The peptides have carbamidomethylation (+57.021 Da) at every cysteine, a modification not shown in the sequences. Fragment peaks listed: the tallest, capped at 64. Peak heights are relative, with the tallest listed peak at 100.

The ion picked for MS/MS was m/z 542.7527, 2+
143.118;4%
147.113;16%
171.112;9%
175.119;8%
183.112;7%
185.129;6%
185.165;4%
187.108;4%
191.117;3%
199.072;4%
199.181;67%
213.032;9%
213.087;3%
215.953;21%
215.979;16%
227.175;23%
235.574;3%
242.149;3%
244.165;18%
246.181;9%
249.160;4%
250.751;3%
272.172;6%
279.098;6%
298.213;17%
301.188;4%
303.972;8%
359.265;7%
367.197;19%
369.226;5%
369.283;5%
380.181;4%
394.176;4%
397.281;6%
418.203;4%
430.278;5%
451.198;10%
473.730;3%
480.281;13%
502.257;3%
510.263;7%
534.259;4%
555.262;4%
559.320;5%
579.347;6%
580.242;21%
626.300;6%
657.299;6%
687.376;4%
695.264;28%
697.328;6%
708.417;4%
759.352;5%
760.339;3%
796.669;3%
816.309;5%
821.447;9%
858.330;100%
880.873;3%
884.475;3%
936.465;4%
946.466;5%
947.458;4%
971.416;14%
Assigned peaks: y1 = 147.113, a2 = 199.181, b2 = 227.175, YD internal = 279.098, y3 = 394.176, y4 = 451.198, y5 = 580.242, y6 = 695.264, y7 = 858.330, y8 = 971.416
Suggested sequence: LLYDEGCSK (0.99)
PTMs: only the fixed ones
Precursor error: +0.2 ppm
Bond coverage: 7 of 8
From protein: Proteasome assembly chaperone 2 (PSMG2, Q2NL24)
Position in protein: 189-197
Observed mass: 1083.491 Da
Order taken from the database: C7-S8

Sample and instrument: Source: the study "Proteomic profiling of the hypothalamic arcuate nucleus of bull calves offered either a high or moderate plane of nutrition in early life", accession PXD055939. Origin (species): Bos taurus. Sample details: material: hypothalamic arcuate nucleus. Digestion enzyme: trypsin. Instrument: Q Exactive HF (fragmentation by HCD).